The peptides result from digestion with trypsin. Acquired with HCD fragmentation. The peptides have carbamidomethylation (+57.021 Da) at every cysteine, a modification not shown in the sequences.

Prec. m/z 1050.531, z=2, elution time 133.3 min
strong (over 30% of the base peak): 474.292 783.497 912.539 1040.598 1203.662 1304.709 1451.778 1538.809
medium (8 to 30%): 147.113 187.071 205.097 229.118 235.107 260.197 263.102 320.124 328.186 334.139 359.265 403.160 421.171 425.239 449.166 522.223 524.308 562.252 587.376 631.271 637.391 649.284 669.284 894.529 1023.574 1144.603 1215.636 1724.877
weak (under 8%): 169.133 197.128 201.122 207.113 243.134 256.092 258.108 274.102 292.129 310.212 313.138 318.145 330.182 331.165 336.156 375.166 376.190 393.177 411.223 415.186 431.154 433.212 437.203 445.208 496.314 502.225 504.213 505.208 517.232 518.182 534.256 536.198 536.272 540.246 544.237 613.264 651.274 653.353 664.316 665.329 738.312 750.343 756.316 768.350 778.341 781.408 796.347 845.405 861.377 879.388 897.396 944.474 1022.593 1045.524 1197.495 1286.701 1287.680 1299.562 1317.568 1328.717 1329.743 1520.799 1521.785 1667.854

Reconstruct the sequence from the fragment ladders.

A precursor at m/z 1050.531 with charge 2+ means a neutral mass of 2099.047 Da.

y series | from C-terminus | start H2O + H+ (19.018):
y1 147.113: +128.095 = K
y2 260.197: +113.084 = L/I
y3 359.265: +99.068 = V
y4 474.292: +115.027 = D
y5 587.376: +113.084 = L/I
y7 783.497: +196.121 = a gap that fits P + V (order open)
y8 912.539: +129.042 = E
y9 1040.598: +128.059 = Q
y10 1203.662: +163.064 = Y
y11 1304.709: +101.047 = T
y12 1451.778: +147.069 = F
y13 1538.809: +87.031 = S
y14 1667.854: +129.045 = E
y15 1724.877: +57.023 = G
Subtract the last y ion from the whole peptide (MH+): 375.18 = residues left unassigned

The b series goes from the N-terminus, and its starting value is a proton (1.007):
b2 229.118: +228.111 = a gap that fits D + L/I, or E + V, or M + P (order open)
b3 376.190: +147.072 = F
b4 433.212: +57.022 = G
b5 562.252: +129.040 = E
b6 649.284: +87.032 = S
b7 796.347: +147.063 = F
b8 897.396: +101.049 = T
b 1317.568: +420.172 = residues left unassigned

That gives (228.111 Da)FGESFTYQE(196.121 Da)LDVLK; these steps do not settle the rest. I and L are not distinguished.

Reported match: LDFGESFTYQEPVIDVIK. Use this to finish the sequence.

228.111 Da is LD, whose residues add up to 228.111.
196.121 Da is PV, whose residues add up to 196.121.
Its calculated mass is 2099.046 Da, and the precursor gives 2099.047.

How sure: confident
Matched peaks: y1 at 147.11, y2 at 260.20, y3 at 359.27, y4 at 474.29, y5 at 587.38, y7 at 783.50, y8 at 912.54, y9 at 1040.60, y10 at 1203.66, y11 at 1304.71, y12 at 1451.78, y13 at 1538.81, y14 at 1667.85, y15 at 1724.88, b2 at 229.12, b3 at 376.19, b4 at 433.21, b5 at 562.25, b6 at 649.28, b7 at 796.35, b8 at 897.40, b11 at 1317.57, y8-H2O at 894.53, y9-H2O at 1022.59, y9-NH3 at 1023.57, y11-H2O at 1286.70, y11-NH3 at 1287.68, y13-H2O at 1520.80, y13-NH3 at 1521.79, b5-H2O at 544.24, b6-H2O at 631.27, b7-H2O at 778.34, b8-H2O at 879.39, b11-H2O at 1299.56, a2 at 201.12, a5 at 534.26, internal-PV-CO at 169.13, internal-GE at 187.07, internal-PV at 197.13, internal-FG at 205.10, internal-SF-CO at 207.11, internal-SF at 235.11, internal-GES-H2O at 256.09, internal-QE at 258.11, internal-DF at 263.10, internal-GES at 274.10, internal-YQ at 292.13, internal-PVI at 310.21, internal-SFT-H2O at 318.15, internal-DFG at 320.12, internal-VID at 328.19, internal-FGE at 334.14, internal-SFT at 336.16, internal-TYQ-H2O at 375.17, internal-TYQ at 393.18, internal-YQE-H2O at 403.16, internal-YQE at 421.17, internal-PVID at 425.24, internal-DFGE at 449.17, internal-TYQE at 522.22, internal-PVIDV at 524.31, internal-FTYQ at 540.25, internal-PVIDVI at 637.39